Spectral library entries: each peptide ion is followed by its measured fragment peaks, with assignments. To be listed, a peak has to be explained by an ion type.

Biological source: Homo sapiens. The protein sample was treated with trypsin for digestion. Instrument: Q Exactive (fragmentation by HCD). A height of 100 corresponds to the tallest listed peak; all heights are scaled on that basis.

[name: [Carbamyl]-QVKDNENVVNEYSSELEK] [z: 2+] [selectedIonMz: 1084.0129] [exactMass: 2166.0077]
mz;intensity;assignment
129.103;67;y1-H2O
136.075;6;immonium Y
144.077;6;a1
147.113;34;y1
172.072;100;b1
228.170;8;VK internal
258.144;11;y2-H2O
271.140;24;b2
276.157;13;y2
389.239;35;y3
514.261;8;b4
518.284;8;y4
605.318;29;y5
692.356;42;y6
855.411;32;y7
871.384;8;b7
948.941;12;y16(2+)
984.460;13;y8
998.478;27;y17(2+)
1075.492;25;precursor-NH3(2+)
1098.496;42;y9
1197.566;52;y10
1296.635;12;y11
1410.668;12;y12
Match probability: 0.90

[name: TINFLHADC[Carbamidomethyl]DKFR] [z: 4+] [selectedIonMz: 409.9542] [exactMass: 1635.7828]
mz;intensity;assignment
110.072;68;immonium H
120.081;50;immonium F
175.119;29;y1
181.109;10;HA-CO internal
187.145;100;a2
209.105;8;HA internal
215.139;6;b2
251.152;9;LH internal
322.189;25;y2
350.161;6;y8(3+)
363.173;21;y5(2+)
450.284;24;y3
456.209;7;y7(2+)
515.736;7;y8-H2O(2+)
524.737;33;y8(2+)
725.346;10;y5
840.369;14;y6
911.406;48;y7
1048.468;11;y8
Match probability: 0.99

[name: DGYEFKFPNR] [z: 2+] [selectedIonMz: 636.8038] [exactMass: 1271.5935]
mz;intensity;assignment
102.056;7;immonium E
120.081;12;immonium F
136.076;100;immonium Y
173.056;4;b2
175.119;21;y1
193.097;6;GY-CO internal
221.092;5;GY internal
265.119;2;YE-CO internal
272.136;2;y2-NH3
276.171;8;FK internal
293.113;8;YE internal
308.124;4;a3
318.109;4;b3-H2O
336.120;14;b3
369.187;9;y3-NH3
386.216;39;y3
404.727;4;y6(2+)
460.241;4;y7-H2O(2+)
465.162;7;b4
487.265;19;KFPN internal
516.260;4;y4-NH3
533.284;45;y4
550.783;4;y8(2+)
579.294;7;y9(2+)
661.381;29;y5
808.449;34;y6
919.481;2;y7-H2O
937.491;16;y7
Match probability: 0.99

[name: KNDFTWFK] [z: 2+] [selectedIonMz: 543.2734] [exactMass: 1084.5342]
mz;intensity;assignment
120.081;81;immonium F
129.103;100;y1-H2O
130.086;40;y1-NH3
147.113;55;y1
159.092;28;immonium W
226.119;8;b2-NH3
294.182;24;y2
377.149;7;NDF internal
480.259;6;y3
534.763;9;precursor-NH3(2+)
581.312;10;y4
606.286;5;b5
728.376;6;y5
792.372;6;b6
843.403;6;y6
940.412;6;y7-NH3
957.451;21;y7
Match probability: 0.99

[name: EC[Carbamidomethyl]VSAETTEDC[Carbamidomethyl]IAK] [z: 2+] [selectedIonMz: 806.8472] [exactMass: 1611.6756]
mz;intensity;assignment
102.056;10;a1
129.103;11;y1-H2O
130.087;10;y1-NH3
131.082;4;SA-CO internal
133.043;9;immonium C(cam)
147.113;16;y1
159.077;15;SA internal
159.113;3;VS-CO internal
169.098;7;VS-H2O internal
173.093;9;AE-CO internal
187.108;11;VS internal
201.087;4;AE internal
218.150;24;y2
231.098;4;ET internal
232.111;12;C[Carbamidomethyl]V-CO internal
260.107;9;C[Carbamidomethyl]V internal
262.086;12;a2
272.071;94;b2-H2O
276.066;3;DC[Carbamidomethyl] internal
288.120;11;SAE internal
290.081;100;b2
331.235;9;y3
371.140;33;b3-H2O
389.150;20;b3
447.176;4;TTED internal
458.171;25;b4-H2O
491.266;32;y4
506.157;3;TEDC[Carbamidomethyl] internal
529.210;7;b5-H2O
606.292;20;y5
735.334;17;y6
836.381;32;y7
937.431;55;y8
1048.467;15;y9-H2O
1066.474;47;y9
1137.517;34;y10
1206.537;8;y11-H2O
1224.546;66;y11
1323.607;21;y12
Match probability: 0.99